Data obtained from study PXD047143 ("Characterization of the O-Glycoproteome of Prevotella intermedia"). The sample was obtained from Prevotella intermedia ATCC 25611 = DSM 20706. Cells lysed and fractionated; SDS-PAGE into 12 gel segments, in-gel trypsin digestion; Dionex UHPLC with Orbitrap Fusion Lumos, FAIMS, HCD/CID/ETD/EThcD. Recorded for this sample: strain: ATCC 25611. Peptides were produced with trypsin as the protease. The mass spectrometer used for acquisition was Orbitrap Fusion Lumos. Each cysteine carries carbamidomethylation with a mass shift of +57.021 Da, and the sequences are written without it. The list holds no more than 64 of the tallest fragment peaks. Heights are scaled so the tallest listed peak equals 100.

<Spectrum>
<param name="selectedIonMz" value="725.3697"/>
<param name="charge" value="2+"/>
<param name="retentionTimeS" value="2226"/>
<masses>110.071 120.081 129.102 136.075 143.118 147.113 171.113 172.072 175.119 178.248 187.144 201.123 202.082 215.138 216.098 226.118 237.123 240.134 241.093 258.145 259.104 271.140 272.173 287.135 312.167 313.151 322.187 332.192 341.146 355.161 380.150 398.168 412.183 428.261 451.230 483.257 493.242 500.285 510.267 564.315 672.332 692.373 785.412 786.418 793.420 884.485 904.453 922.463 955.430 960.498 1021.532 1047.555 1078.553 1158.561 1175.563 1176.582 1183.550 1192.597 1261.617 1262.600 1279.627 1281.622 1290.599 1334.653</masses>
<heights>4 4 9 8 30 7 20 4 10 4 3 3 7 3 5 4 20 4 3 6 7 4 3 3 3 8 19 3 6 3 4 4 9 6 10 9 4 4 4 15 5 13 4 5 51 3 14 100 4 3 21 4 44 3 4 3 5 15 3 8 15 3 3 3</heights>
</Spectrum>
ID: GLSNGVETQLEFR
ID confidence: confident
Modifications: none; Elemental formula: C62H100N18O22; Precursor error: -0.8 ppm; Bonds covered: 11 of 12; Observed mass: 1448.725 Da; Stretches of unproven order: G1-L2
Marked peaks: 922.463 [y(7)], 793.420 [y(6)], 1078.553 [y(9)], 143.118 [a(2)], 1021.532 [y(8)], 171.113 [b(2)], 322.187 [y(2)], 564.315 [y(4)], 1279.627 [y(11)], 1192.597 [y(10)], 904.453 [y(7)-18], 692.373 [y(5)], 451.230 [y(3)], 175.119 [y(1)], 412.183 [b(5)-17], 1262.600 [y(11)-17], 202.082 [internal SN], 259.104 [internal SNG], 258.145 [b(3)], 271.140 [internal NGV], 172.072 [internal NG], 510.267 [b(6)-18], 240.134 [b(3)-18], 1175.563 [y(10)-17], 120.081 [imm F], 241.093 [internal SNG-18], 1261.617 [y(11)-18], 201.123 [internal LS], 355.161 [b(4)-17]